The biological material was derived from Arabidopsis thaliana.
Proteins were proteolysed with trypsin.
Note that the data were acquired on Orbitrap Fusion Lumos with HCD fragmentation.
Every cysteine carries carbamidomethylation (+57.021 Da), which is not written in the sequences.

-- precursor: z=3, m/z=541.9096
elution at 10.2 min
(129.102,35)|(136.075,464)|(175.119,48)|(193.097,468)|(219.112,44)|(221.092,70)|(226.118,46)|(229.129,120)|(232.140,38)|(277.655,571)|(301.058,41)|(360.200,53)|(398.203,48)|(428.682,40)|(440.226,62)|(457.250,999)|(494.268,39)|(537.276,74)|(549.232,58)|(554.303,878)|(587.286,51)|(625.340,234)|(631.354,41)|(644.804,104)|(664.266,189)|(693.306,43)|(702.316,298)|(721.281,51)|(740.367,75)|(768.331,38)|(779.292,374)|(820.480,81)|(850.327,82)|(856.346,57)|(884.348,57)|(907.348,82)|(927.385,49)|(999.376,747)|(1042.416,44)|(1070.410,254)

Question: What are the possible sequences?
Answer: GYDDRGGYDAPPQGR (firm)

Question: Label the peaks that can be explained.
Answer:
y4: 457.250
y5: 554.303
b9: 999.376
y5^2: 277.655
a2: 193.097
Imm-Y: 136.075
y13^2: 702.316
b10: 1070.410
y6: 625.340
b6: 664.266
y4^2: 229.129
y12^2: 644.804
y7: 740.367
y5-NH3: 537.276
b2: 221.092
y4-NH3: 440.226
b8: 884.348
y3: 360.200
y11^2: 587.286
b7: 721.281
y1: 175.119
int PQ: 226.118
a10: 1042.416
y13-H2O^2: 693.306
y2: 232.140

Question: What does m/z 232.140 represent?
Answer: The signal at m/z 232.140 is annotated y2: the last 2 residues (GR), charge 1+.